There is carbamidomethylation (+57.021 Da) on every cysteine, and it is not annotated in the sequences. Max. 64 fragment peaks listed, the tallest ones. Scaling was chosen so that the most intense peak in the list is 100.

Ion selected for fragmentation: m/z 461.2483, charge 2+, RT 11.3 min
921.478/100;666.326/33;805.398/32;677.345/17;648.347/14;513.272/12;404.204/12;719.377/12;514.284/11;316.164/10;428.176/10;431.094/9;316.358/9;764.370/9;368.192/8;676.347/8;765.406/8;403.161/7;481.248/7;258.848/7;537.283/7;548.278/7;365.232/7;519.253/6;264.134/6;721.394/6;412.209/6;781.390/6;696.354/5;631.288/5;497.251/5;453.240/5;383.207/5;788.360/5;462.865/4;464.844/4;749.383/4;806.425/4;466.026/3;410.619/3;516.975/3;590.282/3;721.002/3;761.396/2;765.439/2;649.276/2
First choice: VREQYAR (probable)
PTMs: none | Theoretical neutral mass: 920.4828 Da | Bond coverage: 4 of 6 | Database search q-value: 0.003 | Protein: Methionine synthase (CCNA_02221, A0A0H3CA50) | Location: 549-555 | Taxon: Caulobacter vibrioides | Neutral mass: 920.482 Da | Order not shown by the fragments: V1-R2, A6-R7
Ion assignments:
921.478/100 ?;666.326/33 y5;805.398/32 y6-17;677.345/17 ?;648.347/14 a5;513.272/12 b4;404.204/12 ?;719.377/12 ?;514.284/11 ?;316.164/10 ?;428.176/10 ?;431.094/9 ?;316.358/9 ?;764.370/9 ?;368.192/8 b3-17;676.347/8 b5;765.406/8 ?;403.161/7 ?;481.248/7 ?;258.848/7 ?;537.283/7 y4;548.278/7 ?;365.232/7 ?;519.253/6 ?;264.134/6 ?;721.394/6 ?;412.209/6 ?;781.390/6 ?;696.354/5 ?;631.288/5 ?;497.251/5 ?;453.240/5 ?;383.207/5 ?;788.360/5 ?;462.865/4 ?;464.844/4 ?;749.383/4 ?;806.425/4 ?;466.026/3 ?;410.619/3 ?;516.975/3 ?;590.282/3 ?;721.002/3 ?;761.396/2 ?;765.439/2 ?;649.276/2 ?

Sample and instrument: Taxonomy: Caulobacter vibrioides NA1000. Digested with trypsin. The mass spectrometer was timsTOF Pro.